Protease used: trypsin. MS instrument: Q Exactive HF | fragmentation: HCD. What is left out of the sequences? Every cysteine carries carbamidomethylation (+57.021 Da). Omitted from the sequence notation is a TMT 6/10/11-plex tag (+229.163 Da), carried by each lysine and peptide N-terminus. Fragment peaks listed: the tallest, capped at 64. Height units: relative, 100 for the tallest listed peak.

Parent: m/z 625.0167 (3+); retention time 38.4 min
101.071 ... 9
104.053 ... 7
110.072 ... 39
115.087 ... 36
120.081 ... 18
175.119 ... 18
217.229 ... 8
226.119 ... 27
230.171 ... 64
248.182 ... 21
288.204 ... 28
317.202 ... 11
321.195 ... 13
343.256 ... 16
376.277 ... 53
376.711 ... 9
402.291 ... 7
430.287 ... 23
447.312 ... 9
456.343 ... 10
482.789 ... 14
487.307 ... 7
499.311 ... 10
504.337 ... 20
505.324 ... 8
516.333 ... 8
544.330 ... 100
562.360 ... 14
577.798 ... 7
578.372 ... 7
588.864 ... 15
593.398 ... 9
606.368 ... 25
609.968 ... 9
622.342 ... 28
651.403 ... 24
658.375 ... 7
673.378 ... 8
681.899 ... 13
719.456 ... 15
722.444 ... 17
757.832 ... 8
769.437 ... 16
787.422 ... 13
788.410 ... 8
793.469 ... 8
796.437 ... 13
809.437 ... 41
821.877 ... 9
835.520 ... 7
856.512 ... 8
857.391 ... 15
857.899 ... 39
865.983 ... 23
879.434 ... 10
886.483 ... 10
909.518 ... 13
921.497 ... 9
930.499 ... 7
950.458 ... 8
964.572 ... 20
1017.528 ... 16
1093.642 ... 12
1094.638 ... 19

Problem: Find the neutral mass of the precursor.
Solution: Neutral mass: 1872.028 Da; formula: (m/z − 1.00728) × 3.

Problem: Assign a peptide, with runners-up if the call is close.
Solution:
* DLQSNVMHLTEK (confidence 0.98)

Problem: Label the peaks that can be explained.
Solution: 101.071: imm. Q, 104.053: imm. M, 110.072: imm. H, 230.171: cleaved tag, 317.202: a1, 376.277: y1, 430.287: a2, 487.307: y2-H2O, 505.324: y2, 577.798: b8^2, 606.368: y3, 673.378: b4, 719.456: y4, 787.422: b5, 856.512: y5, 886.483: b6, 1017.528: b7

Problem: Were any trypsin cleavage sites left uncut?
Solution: No missed sites.

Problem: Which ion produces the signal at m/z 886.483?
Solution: m/z 886.483 represents b6, namely the first 6 residues (DLQSNV), charge 1+.